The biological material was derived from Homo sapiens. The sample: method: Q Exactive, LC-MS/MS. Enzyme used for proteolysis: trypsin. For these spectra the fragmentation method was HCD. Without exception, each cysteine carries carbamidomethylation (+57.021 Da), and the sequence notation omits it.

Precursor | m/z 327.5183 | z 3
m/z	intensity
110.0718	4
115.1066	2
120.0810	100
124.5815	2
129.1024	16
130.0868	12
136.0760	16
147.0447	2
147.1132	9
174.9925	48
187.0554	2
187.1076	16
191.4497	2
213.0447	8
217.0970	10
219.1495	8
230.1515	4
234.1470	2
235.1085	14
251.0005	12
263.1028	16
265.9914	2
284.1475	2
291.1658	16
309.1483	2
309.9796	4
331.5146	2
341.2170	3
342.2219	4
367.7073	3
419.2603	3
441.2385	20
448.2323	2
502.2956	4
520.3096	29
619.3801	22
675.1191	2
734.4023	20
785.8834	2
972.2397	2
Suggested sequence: VFDVTKGSK
Est. probability: 99%
Calculated monoisotopic mass: 979.5338 Da
Matched intensity: 66%
Cleavages seen: 8 of 8
Taxon: Homo sapiens
Residues whose order the peaks leave open: none
Identified fragments: y(1) 147.1132; y(2) 234.1470; y(3) 291.1658; y(4) 419.2603; y(5) 520.3096; y(6) 619.3801; y(7) 734.4023; y(7)++ 367.7073; y(8)++ 441.2385; y(1)-H2O 129.1024; y(1)-NH3 130.0868; y(5)-H2O 502.2956; a(2) 219.1495; internal TK 230.1515; internal FD-CO 235.1085; internal FD 263.1028; imm F 120.0810